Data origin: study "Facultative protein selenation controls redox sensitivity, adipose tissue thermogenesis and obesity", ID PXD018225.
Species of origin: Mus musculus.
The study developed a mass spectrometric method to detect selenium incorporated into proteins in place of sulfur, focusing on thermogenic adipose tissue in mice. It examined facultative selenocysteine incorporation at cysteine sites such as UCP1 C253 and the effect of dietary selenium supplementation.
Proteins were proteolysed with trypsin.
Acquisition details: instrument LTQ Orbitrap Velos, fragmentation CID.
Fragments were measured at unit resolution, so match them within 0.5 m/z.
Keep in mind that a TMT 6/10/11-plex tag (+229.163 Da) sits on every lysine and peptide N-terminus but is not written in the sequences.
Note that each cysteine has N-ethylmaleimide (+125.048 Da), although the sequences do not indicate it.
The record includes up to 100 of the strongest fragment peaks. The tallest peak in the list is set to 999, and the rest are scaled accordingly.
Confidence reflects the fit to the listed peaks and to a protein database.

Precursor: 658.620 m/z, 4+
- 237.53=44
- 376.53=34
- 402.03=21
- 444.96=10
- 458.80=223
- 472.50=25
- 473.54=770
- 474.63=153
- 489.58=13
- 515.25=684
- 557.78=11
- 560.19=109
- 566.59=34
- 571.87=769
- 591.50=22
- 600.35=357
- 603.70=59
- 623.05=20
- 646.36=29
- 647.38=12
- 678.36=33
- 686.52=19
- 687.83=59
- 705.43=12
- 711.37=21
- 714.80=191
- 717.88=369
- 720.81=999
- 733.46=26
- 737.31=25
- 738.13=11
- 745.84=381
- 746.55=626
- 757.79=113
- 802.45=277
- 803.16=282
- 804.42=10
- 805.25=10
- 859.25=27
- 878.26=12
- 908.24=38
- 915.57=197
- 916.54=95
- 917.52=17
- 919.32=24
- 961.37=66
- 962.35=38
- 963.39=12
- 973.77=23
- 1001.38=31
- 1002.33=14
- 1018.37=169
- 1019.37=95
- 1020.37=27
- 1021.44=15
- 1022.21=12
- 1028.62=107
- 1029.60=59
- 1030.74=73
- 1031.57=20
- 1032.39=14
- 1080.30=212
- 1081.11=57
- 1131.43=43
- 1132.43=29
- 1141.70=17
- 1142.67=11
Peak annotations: y2+ +PK 473.54, y8++ 560.19, y11++ +GCS 745.84, y13++ +LI 859.25, b7+ 915.57, b8+ +L 1028.62, b10++ +IG 600.35, b12++ +CS 757.79, b15++ +PGF 908.24, b16++ +M 973.77, b17++ +N 1030.74, b18++ +V 1080.30, b6+ or y12++ 802.45, y2+ iso1 474.63, b7+ iso1 916.54, b8+ iso1 1029.60
Peptide matches:
#1 LTFPGGLLIGCSPGFMNVPK	99%
Calculated monoisotopic mass: 2630.4370 Da
Share of listed intensity explained: 36%
Bond coverage: 9 of 19
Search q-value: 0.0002
Protein: Electron transfer flavoprotein-ubiquinone oxidoreductase, mitochondrial (Etfdh, Q921G7)
Protein positions: 376-395
Precursor neutral mass: 2630.451 Da
Stretches of unproven order: L1-L7, C11-S12, P13-F15, P19-K20